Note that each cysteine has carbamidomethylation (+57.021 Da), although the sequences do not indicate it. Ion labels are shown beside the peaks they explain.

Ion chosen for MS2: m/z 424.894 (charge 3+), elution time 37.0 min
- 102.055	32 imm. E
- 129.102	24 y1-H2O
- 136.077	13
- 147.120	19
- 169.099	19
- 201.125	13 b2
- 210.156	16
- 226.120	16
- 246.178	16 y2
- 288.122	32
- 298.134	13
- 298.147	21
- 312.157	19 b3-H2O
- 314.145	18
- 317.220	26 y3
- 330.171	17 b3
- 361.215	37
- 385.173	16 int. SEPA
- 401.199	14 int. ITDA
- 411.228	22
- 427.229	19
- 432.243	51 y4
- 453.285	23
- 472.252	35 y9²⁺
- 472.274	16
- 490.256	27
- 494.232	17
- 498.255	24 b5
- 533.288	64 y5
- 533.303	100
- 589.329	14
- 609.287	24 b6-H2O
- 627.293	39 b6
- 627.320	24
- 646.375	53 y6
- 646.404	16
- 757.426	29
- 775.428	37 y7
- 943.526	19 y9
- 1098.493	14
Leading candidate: LSEPAEITDAVK (confidence 99%)
Modifications: none
Explained intensity: 50%
Bonds covered: 8 of 11
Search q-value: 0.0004
Neutral mass: 1271.660 Da

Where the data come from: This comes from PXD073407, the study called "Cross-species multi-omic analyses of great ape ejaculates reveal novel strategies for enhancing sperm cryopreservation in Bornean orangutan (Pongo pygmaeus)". Organisms in this study: Pan troglodytes and Pongo pygmaeus. The sample: material: seminal plasma. The protease used was trypsin. Instrument | Orbitrap Fusion.